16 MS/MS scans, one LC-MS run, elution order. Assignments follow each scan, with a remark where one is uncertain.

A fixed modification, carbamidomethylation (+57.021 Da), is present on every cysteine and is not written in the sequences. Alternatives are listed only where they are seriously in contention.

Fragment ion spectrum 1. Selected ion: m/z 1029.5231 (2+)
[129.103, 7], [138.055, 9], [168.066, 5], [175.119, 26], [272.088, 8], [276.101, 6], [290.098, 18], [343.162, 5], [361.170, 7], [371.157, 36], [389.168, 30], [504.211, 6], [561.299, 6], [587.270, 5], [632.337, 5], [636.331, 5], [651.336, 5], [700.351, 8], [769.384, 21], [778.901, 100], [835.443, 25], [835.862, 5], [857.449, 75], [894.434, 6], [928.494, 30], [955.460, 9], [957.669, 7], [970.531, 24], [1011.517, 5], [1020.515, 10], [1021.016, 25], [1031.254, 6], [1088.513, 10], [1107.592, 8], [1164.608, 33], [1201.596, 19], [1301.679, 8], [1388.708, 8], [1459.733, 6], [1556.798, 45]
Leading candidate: SDSVLPASHGHLPQAGSLER (confidence 99%)
Molecular formula: C87H140N28O30 | Mass error: +1.3 ppm | Source protein: Misshapen-like kinase 1 (MINK1, Q8N4C8)
Explained peaks: 778.901 (y15^2) | 857.449 (y8) | 1556.798 (y15) | 371.157 (b4-H2O) | 1164.608 (y11) | 389.168 (b4) | 928.494 (y18^2) | 175.119 (y1) | 835.443 (y16^2) | 1021.016 (p-NH3^2) | 970.531 (y9) | 1201.596 (b12) | 290.098 (b3) | 1088.513 (b11) | 1020.515 (p-H2O^2) | 272.088 (b3-H2O) | 1388.708 (y13) | 1301.679 (y12) | 1107.592 (y10) | 361.170 (a4) | 894.434 (b9) | 561.299 (y5) | 1459.733 (y14) | 632.337 (y6) | 587.270 (PASHGH internal) | 651.336 (y12^2)

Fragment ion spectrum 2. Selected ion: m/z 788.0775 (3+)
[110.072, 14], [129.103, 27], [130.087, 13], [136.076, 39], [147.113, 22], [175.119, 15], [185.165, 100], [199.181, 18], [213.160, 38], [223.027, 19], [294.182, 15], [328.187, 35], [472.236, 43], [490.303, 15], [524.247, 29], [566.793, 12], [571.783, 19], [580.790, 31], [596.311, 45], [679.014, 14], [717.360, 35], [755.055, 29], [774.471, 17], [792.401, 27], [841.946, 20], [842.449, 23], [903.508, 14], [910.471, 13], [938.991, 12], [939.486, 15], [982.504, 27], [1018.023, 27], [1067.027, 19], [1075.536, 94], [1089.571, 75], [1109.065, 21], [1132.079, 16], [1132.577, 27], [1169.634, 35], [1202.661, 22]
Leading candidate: VLDASGHHETLIGEEQRPVFK (confidence 99%)
Molecular formula: C104H164N30O33 | Mass error: +1.3 ppm | Source protein: KICSTOR complex protein ITFG2 (ITFG2, Q969R8)
Explained peaks: 185.165 (a2) | 1075.536 (y19^2) | 1089.571 (y9) | 213.160 (b2) | 717.360 (y19^3) | 328.187 (b3) | 580.790 (b11^2) | 524.247 (b10^2) | 755.055 (y20^3) | 1018.023 (y18^2) | 1132.577 (y20^2 iso1) | 982.504 (y17^2) | 129.103 (y1-H2O) | 842.449 (y14^2 iso1) | 147.113 (y1) | 1202.661 (y10) | 841.946 (y14^2) | 1067.027 (y19-NH3^2) | 571.783 (b11-H2O^2) | 774.471 (y6) | 1132.079 (y20^2) | 939.486 (y16^2 iso1) | 294.182 (y2) | 490.303 (y4) | 679.014 (y18^3) | 110.072 (immonium H) | 903.508 (y7) | 130.087 (y1-NH3) | 910.471 (y15^2) | 938.991 (y16^2)

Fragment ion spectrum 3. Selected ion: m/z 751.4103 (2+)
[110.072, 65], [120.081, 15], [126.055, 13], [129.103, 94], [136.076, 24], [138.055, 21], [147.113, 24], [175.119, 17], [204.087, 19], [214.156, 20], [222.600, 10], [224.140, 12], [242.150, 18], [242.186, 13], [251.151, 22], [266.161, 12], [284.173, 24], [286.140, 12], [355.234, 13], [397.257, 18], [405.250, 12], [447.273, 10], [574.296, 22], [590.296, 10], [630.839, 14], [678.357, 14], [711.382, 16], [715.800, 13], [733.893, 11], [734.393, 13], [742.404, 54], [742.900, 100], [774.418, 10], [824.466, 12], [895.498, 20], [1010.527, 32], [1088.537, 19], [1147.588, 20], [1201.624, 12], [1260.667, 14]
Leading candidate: QLLHDALAQDLHK (confidence 99%)
Molecular formula: C66H108N20O20 | Mass error: +0.8 ppm | Source protein: Aldehyde dehydrogenase family 3 member B1 (ALDH3B1, P43353)
Explained peaks: 742.900 (p-NH3^2) | 129.103 (y1-H2O) | 110.072 (immonium H) | 742.404 (p-H2O^2) | 1010.527 (y9) | 147.113 (y1) | 284.173 (y2) | 251.151 (LH internal) | 574.296 (y10^2) | 1147.588 (y10) | 214.156 (a2) | 895.498 (y8) | 1088.537 (b10-NH3) | 242.150 (b2) | 397.257 (y3) | 711.382 (y6) | 678.357 (b6) | 630.839 (y11^2) | 1260.667 (y11) | 355.234 (b3) | 1201.624 (b11-NH3) | 224.140 (b2-H2O) | 824.466 (y7) | 266.161 (y2-H2O) | 590.296 (b5-NH3) | 774.418 (b7-NH3)

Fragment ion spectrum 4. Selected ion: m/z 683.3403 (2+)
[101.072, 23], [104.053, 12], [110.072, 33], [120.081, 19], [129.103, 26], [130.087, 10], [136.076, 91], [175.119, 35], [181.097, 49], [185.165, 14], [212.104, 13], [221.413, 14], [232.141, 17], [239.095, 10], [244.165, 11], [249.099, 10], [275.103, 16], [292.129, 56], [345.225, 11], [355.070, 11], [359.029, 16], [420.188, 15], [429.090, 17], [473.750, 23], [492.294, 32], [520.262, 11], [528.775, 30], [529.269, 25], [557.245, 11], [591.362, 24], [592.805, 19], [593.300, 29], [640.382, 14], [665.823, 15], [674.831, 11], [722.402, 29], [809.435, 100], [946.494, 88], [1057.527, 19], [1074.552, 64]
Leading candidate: YQQHSMVFLGR (confidence 99%)
Molecular formula: C61H92N18O16S | Mass error: +0.1 ppm | Source protein: Two pore channel protein 1 (TPCN1, Q9ULQ1)
Explained peaks: 809.435 (y7) | 136.076 (immonium Y) | 946.494 (y8) | 1074.552 (y9) | 292.129 (b2) | 175.119 (y1) | 110.072 (immonium H) | 492.294 (y4) | 528.775 (y9-H2O^2) | 722.402 (y6) | 593.300 (y10-NH3^2) | 529.269 (y9-NH3^2) | 591.362 (y5) | 473.750 (y8^2) | 101.072 (immonium Q) | 1057.527 (y9-NH3) | 592.805 (y10-H2O^2) | 120.081 (immonium F) | 232.141 (y2) | 275.103 (b2-NH3) | 420.188 (b3) | 104.053 (immonium M) | 674.831 (p-NH3^2) | 345.225 (y3) | 557.245 (b4)

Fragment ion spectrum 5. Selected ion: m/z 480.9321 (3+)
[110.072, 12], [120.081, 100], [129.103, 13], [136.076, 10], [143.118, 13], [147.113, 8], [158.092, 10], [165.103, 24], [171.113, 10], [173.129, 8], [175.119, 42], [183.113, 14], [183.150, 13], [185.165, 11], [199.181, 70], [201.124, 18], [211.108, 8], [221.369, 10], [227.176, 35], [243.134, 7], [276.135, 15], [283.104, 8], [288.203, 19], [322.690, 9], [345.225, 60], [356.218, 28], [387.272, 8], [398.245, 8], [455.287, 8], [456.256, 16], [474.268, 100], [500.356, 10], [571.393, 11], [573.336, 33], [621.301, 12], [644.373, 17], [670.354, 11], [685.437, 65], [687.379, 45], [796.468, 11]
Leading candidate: LIEVNGQNVEGLR (confidence 99%)
Molecular formula: C61H105N19O21 | Mass error: +0.9 ppm | Source protein: Na(+)/H(+) exchange regulatory cofactor NHE-RF2 (NHERF2, Q15599)
Explained peaks: 474.268 (y4) | 199.181 (a2) | 345.225 (y3) | 687.379 (y6) | 175.119 (y1) | 227.176 (b2) | 573.336 (y5) | 356.218 (b3) | 288.203 (y2) | 456.256 (y4-H2O) | 143.118 (GL-CO internal) | 670.354 (y6-NH3) | 158.092 (y1-NH3) | 171.113 (GL internal) | 455.287 (b4) | 243.134 (IE internal)

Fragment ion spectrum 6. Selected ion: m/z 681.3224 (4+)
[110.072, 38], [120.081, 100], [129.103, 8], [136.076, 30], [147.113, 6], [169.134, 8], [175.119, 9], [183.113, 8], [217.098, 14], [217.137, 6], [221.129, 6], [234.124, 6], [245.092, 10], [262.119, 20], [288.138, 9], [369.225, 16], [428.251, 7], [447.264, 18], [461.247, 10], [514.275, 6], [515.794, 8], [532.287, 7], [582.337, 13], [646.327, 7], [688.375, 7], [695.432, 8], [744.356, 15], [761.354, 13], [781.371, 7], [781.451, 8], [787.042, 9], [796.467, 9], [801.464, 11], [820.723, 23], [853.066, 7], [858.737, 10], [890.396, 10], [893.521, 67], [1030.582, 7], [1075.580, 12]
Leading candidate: FNTQCTRPDCTFYHPTINVPPR isolated at M+1 (confidence 90%)
Molecular formula: C119H177N35O35S2 | Source protein: Zinc finger CCCH domain-containing protein 14 (ZC3H14, Q6PJT7)
Explained peaks: 120.081 (immonium F) | 893.521 (y8) | 110.072 (immonium H) | 136.076 (immonium Y) | 820.723 (y20^3) | 262.119 (b2) | 447.264 (y8^2) | 369.225 (y3) | 744.356 (y18^3) | 582.337 (y5) | 890.396 (b7-H2O) | 245.092 (b2-NH3) | 858.737 (y21^3) | 175.119 (y1) | 787.042 (y19^3) | 796.467 (y7) | 515.794 (y9^2) | 1030.582 (y9) | 428.251 (TINV internal) | 234.124 (a2)

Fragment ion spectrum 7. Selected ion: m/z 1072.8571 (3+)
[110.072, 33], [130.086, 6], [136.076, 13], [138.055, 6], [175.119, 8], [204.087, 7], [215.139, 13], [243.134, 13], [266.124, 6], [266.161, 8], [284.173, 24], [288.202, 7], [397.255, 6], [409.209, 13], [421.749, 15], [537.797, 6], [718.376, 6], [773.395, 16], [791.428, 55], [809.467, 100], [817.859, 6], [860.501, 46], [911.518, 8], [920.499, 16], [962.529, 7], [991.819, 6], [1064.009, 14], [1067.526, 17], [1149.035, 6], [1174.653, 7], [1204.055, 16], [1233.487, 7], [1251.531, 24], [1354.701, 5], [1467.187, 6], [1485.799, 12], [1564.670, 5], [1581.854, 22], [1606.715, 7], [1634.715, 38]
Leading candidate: LEYCDEAVRDPSQAPPVDVHQPPAFLHK isolated at M+1 (confidence 90%)
Molecular formula: C143H215N39O44S | Source protein: Autophagy-related protein 2 homolog A (ATG2A, Q2TAZ0)
Explained peaks: 809.467 (y7) | 791.428 (y14^2) | 1634.715 (b14) | 110.072 (immonium H) | 1251.531 (b10) | 284.173 (y2) | 1581.854 (y14) | 920.499 (y8-NH3) | 1204.055 (b21^2) | 409.209 (PPVD internal) | 243.134 (b2) | 215.139 (a2) | 136.076 (immonium Y) | 266.161 (y2-H2O) | 1606.715 (a14) | 991.819 (y26^3) | 266.124 (HQ internal) | 817.859 (b14^2) | 537.797 (y9^2) | 130.086 (y1-NH3) | 397.255 (y3)

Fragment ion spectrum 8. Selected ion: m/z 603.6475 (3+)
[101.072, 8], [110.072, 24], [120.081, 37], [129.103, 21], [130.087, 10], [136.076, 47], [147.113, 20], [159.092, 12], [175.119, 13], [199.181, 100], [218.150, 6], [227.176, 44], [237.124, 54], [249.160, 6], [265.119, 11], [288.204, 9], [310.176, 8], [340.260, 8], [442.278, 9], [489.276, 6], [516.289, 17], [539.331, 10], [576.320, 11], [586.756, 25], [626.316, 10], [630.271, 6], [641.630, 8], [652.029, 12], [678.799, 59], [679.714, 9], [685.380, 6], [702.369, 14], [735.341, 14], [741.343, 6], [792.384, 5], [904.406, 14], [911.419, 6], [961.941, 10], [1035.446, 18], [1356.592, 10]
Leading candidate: LILLPSHMYDTTNYK (confidence 99%)
Molecular formula: C83H129N19O24S | Mass error: +1.6 ppm | Source protein: Probable helicase senataxin (SETX, Q7Z333)
Explained peaks: 199.181 (a2) | 678.799 (y11^2) | 136.076 (immonium Y) | 227.176 (b2) | 586.756 (y9^2) | 110.072 (immonium H) | 129.103 (y1-H2O) | 147.113 (y1) | 1035.446 (y8) | 735.341 (y12^2) | 904.406 (y7) | 1356.592 (y11) | 626.316 (y5) | 130.087 (y1-NH3) | 310.176 (y2) | 340.260 (b3) | 741.343 (y6) | 630.271 (y10^2)

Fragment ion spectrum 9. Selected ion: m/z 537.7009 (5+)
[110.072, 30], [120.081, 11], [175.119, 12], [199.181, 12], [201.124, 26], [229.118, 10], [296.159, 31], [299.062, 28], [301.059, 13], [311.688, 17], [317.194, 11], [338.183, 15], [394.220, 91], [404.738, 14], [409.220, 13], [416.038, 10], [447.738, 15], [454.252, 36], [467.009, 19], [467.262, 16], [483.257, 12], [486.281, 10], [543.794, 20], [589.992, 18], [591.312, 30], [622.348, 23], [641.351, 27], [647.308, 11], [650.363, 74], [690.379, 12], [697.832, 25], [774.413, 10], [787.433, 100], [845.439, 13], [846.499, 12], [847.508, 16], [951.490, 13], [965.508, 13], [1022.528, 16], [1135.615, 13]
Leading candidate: SLHAAGLLGPSLRDPLDALPVHHAAR (confidence 99%)
Molecular formula: C119H194N38O33 | Mass error: +0.4 ppm | Source protein: Espin (ESPN, B1AK53)
Explained peaks: 787.433 (y7) | 394.220 (y7^2) | 650.363 (b7) | 454.252 (y4) | 296.159 (y5^2) | 110.072 (immonium H) | 591.312 (y5) | 641.351 (y18^3) | 201.124 (b2) | 622.348 (y17^3) | 543.794 (y10^2) | 589.992 (y16^3) | 338.183 (b3) | 409.220 (b4) | 175.119 (y1) | 690.379 (y6) | 317.194 (y3) | 229.118 (LD internal) | 486.281 (y9^2)

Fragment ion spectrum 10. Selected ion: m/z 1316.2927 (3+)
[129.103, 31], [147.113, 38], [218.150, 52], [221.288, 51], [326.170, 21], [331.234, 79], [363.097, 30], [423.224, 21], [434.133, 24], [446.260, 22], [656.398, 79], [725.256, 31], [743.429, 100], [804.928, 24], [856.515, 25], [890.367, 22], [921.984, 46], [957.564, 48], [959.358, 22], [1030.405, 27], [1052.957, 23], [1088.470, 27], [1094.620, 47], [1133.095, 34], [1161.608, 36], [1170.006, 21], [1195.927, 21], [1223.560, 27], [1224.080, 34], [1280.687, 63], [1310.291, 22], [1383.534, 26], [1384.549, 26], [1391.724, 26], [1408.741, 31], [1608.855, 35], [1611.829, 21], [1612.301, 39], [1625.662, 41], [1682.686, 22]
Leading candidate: CSDAAGYPHATHDLEGPPLDAYSIQGQ[Deamidated]HTISPLDLAK (confidence 98%)
Molecular formula: C172H260N46O59S | Mass error: +2.1 ppm | Source protein: Poly(rC)-binding protein 1 (PCBP1, Q15365)
Explained peaks: 743.429 (y7) | 331.234 (y3) | 656.398 (y6) | 1280.687 (y12) | 218.150 (y2) | 957.564 (y9) | 1094.620 (y10) | 921.984 (y17^2) | 1625.662 (b15) | 147.113 (y1) | 1161.608 (y22^2) | 1608.855 (y15) | 1133.095 (y21^2) | 1408.741 (y13) | 725.256 (b7) | 129.103 (y1-H2O) | 363.097 (b3) | 1030.405 (b10) | 1088.470 (b21^2) | 1384.549 (b13 iso1) | 1383.534 (b13) | 1391.724 (y13-NH3) | 856.515 (y8) | 434.133 (b4) | 804.928 (y15^2) | 1052.957 (b20^2) | 1682.686 (b16) | 446.260 (y4) | 890.367 (b17^2) | 1310.291 (p-H2O^3) | 959.358 (b9) | 423.224 (PPLD internal) | 326.170 (PLD internal) | 1170.006 (b22^2)

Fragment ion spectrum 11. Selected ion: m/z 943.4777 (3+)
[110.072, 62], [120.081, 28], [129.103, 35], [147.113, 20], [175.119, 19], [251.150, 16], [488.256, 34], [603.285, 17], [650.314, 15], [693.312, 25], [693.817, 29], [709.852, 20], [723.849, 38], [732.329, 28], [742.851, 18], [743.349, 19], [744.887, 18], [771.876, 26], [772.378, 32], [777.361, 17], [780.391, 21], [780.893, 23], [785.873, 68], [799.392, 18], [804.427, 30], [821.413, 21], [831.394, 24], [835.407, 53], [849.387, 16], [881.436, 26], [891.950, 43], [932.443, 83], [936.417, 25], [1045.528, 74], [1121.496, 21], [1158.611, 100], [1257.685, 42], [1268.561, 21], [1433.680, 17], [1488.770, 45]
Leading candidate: GKPNWEHLNEDLHVLITVEDAQNR isolated at M+1 (confidence 90%)
Molecular formula: C123H191N37O40 | Source protein: KH domain-containing RNA-binding protein QKI (QKI, Q96PU8)
Explained peaks: 1158.611 (y10) | 932.443 (y8) | 1045.528 (y9) | 785.873 (b13^2) | 110.072 (immonium H) | 835.407 (b14^2) | 891.950 (b15^2) | 1257.685 (y11) | 488.256 (y4) | 732.329 (y6) | 881.436 (y22^3) | 831.394 (y7) | 175.119 (y1) | 603.285 (y5) | 1433.680 (b12) | 777.361 (b13-NH3^2) | 251.150 (HL internal)

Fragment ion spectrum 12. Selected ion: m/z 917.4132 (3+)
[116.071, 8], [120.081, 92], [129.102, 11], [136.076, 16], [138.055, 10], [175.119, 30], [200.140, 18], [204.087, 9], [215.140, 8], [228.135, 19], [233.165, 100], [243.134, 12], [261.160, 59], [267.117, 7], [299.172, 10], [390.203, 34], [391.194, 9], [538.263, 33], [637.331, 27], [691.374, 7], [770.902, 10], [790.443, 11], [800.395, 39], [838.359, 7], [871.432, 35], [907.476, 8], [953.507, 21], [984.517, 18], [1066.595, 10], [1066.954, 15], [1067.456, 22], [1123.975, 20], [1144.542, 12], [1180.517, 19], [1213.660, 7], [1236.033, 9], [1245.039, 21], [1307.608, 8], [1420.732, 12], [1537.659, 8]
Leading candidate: FLELNSEQNHDDYCLAYVFTDR isolated at M+1 (confidence 90%)
Molecular formula: C121H173N31O41S | Source protein: Disintegrin and metalloproteinase domain-containing protein 10 (ADAM10, O14672)
Explained peaks: 233.165 (a2) | 120.081 (immonium F) | 261.160 (b2) | 800.395 (y6) | 871.432 (y7) | 390.203 (b3) | 538.263 (y4) | 175.119 (y1) | 637.331 (y5) | 1067.456 (y17^2 iso1) | 1245.039 (y20^2) | 1123.975 (y18^2) | 1180.517 (y19^2) | 228.135 (LN internal) | 200.140 (LN-CO internal) | 984.517 (y8) | 136.076 (immonium Y) | 1066.954 (y17^2) | 1144.542 (y9) | 243.134 (LE internal) | 1236.033 (y20-H2O^2) | 391.194 (y3) | 1307.608 (y10) | 215.140 (LE-CO internal) | 1537.659 (y12)

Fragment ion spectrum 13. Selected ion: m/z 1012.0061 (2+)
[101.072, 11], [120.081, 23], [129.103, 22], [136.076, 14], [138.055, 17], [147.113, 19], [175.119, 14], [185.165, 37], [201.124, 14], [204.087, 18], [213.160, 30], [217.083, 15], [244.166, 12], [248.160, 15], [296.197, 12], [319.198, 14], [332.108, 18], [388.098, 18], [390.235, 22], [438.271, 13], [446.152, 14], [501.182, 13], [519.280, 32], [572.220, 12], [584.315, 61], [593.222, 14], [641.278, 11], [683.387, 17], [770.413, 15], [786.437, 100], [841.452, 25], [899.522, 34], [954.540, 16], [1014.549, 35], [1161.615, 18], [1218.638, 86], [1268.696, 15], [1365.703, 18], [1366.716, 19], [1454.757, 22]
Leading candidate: LVSQ[Deamidated]DNFGFDLPAVEAATK (confidence 55%) or LVSQDN[Deamidated]FGFDLPAVEAATK (confidence 40%)
The fragments leave the site open.
Source protein: Spectrin beta chain, non-erythrocytic 1 (SPTBN1, Q01082)
Explained peaks (first sequence): 786.437 (y8) | 1218.638 (y12) | 185.165 (a2) | 1014.549 (y10) | 899.522 (y9) | 519.280 (y5) | 213.160 (b2) | 120.081 (immonium F) | 129.103 (y1-H2O) | 390.235 (y4) | 147.113 (y1) | 1366.716 (y13 iso1) | 332.108 (SQ[Deamidated]D internal) | 1161.615 (y11) | 1365.703 (y13) | 217.083 (SQ[Deamidated] internal) | 248.160 (y2) | 446.152 (SQ[Deamidated]DN internal) | 319.198 (y3) | 641.278 (b6-NH3)

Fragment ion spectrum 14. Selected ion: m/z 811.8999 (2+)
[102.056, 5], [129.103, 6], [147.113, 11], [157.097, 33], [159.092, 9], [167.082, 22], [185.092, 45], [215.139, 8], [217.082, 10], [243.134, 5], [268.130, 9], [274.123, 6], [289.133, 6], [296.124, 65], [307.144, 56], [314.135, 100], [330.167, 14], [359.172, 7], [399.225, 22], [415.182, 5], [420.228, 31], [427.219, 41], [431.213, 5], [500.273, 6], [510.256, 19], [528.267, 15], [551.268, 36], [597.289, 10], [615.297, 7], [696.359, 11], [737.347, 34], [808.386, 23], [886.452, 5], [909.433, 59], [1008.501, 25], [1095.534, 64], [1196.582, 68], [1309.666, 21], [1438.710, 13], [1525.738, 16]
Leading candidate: PSELTSVTAWMLCK (confidence 99%)
Molecular formula: C71H115N17O22S2 | Mass error: +0.5 ppm | Source protein: 2-aminomuconic semialdehyde dehydrogenase (ALDH8A1, Q9H2A2)
Explained peaks: 314.135 (b3) | 1196.582 (y10) | 296.124 (b3-H2O) | 1095.534 (y9) | 909.433 (y7) | 307.144 (y2) | 185.092 (b2) | 427.219 (b4) | 551.268 (y4) | 737.347 (y5) | 157.097 (a2) | 420.228 (y3) | 1008.501 (y8) | 808.386 (y6) | 167.082 (b2-H2O) | 399.225 (a4) | 1309.666 (y11) | 510.256 (b5-H2O) | 1525.738 (y13) | 528.267 (b5) | 330.167 (SEL internal) | 1438.710 (y12) | 696.359 (b7-H2O) | 147.113 (y1) | 597.289 (b6-H2O) | 217.082 (SE internal) | 159.092 (immonium W) | 215.139 (LT internal) | 615.297 (b6) | 359.172 (TAW internal) | 274.123 (LC internal) | 129.103 (y1-H2O) | 289.133 (y2-H2O) | 500.273 (a5) | 431.213 (WML internal) | 243.134 (EL internal) | 886.452 (b9) | 102.056 (immonium E)

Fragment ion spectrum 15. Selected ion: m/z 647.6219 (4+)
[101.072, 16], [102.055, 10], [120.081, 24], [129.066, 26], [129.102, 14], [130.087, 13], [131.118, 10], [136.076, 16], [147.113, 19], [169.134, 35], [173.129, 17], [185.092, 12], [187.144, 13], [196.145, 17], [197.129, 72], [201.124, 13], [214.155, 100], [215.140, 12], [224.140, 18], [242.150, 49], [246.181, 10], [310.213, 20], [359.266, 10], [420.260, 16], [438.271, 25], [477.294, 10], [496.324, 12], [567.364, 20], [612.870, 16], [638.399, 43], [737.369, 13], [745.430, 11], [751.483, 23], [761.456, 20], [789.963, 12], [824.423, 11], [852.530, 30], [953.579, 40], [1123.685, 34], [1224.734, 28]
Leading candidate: QIPVLQTNNGPSLTGLTTIAAHLVK isolated at M+1 (confidence 90%)
Molecular formula: C115H196N32O35 | Source protein: Eukaryotic translation elongation factor 1 epsilon-1 (EEF1E1, O43324)
Explained peaks: 214.155 (a2) | 197.129 (PV internal) | 242.150 (b2) | 638.399 (y6) | 953.579 (y9) | 169.134 (PV-CO internal) | 1123.685 (y11) | 852.530 (y8) | 1224.734 (y12) | 438.271 (b4) | 751.483 (y7) | 310.213 (IPV internal) | 567.364 (y5) | 761.456 (y15^2) | 147.113 (y1) | 224.140 (b2-H2O) | 173.129 (SL-CO internal) | 101.072 (a1) | 612.870 (y12^2) | 420.260 (b4-H2O) | 129.102 (y1-H2O) | 201.124 (SL internal) | 187.144 (LT-CO internal) | 130.087 (y1-NH3) | 185.092 (PS internal) | 496.324 (y4) | 215.140 (LT internal) | 789.963 (y16^2) | 477.294 (y9^2) | 359.266 (y3) | 246.181 (y2)

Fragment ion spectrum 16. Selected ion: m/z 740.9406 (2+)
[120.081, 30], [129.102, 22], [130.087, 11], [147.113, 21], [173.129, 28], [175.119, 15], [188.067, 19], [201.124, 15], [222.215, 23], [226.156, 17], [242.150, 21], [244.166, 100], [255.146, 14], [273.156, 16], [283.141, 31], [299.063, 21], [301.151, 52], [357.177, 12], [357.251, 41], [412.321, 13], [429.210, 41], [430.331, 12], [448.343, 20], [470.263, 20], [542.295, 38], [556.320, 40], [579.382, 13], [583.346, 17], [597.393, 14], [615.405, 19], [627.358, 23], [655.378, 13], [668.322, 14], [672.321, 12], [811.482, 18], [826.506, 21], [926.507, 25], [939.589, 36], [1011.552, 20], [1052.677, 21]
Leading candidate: [Carbamyl]-GSLQILDQLLLPK (confidence 99%)
Molecular formula: C67H117N17O20 | Mass error: +0.4 ppm | Source protein: Methylthioribose-1-phosphate isomerase (MRI1, Q9BV20)
Explained peaks: 244.166 (y2) | 301.151 (b3) | 429.210 (b4) | 357.251 (y3) | 542.295 (b5) | 939.589 (y8) | 283.141 (b3-H2O) | 173.129 (SL-CO internal) | 129.102 (y1-H2O) | 147.113 (y1) | 242.150 (LQ internal) | 826.506 (y7) | 1052.677 (y9) | 470.263 (QILD internal) | 1011.552 (b9) | 188.067 (b2) | 226.156 (y2-H2O) | 273.156 (a3) | 201.124 (SL internal) | 655.378 (b6) | 357.177 (LDQ internal) | 130.087 (y1-NH3)

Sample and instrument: Organism: Homo sapiens. Peptides were produced with trypsin as the protease. The experiment used HCD for fragmentation.